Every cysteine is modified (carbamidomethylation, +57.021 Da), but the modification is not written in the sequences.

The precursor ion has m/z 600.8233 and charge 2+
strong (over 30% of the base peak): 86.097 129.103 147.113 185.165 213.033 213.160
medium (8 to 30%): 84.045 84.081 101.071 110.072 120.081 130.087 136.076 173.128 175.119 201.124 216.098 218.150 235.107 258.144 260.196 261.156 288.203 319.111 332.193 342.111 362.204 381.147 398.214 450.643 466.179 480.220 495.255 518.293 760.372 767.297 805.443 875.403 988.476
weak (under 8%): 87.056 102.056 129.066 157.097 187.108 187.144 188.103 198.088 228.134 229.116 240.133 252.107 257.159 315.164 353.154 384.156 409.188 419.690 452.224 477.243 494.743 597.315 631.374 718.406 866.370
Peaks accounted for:
m/z 84.045: imm(Q-NH3)
m/z 84.081: imm(K-NH3)
m/z 86.097: imm(L/I)
m/z 87.056: imm(N)
m/z 101.071: imm(Q)
m/z 110.072: imm(H)
m/z 129.103: y1-H2O
m/z 130.087: y1-NH3
m/z 136.076: imm(Y)
m/z 147.113: y1
m/z 185.165: a2
m/z 213.160: b2
m/z 261.156: y2
m/z 398.214: y3
m/z 494.743: y8²⁺
m/z 597.315: y5
m/z 760.372: y6
m/z 875.403: y7
m/z 988.476: y8
ID: LVIDYAQHNK 99%
PTMs: none
Precursor error: +1.8 ppm
Cleavages seen: 7 of 9
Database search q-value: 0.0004

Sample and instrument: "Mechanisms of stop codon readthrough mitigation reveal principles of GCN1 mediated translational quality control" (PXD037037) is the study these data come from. Species listed for the study: Caenorhabditis elegans and Homo sapiens. enzyme=trypsin. Mass spectrometer Q Exactive HF, fragmentation HCD.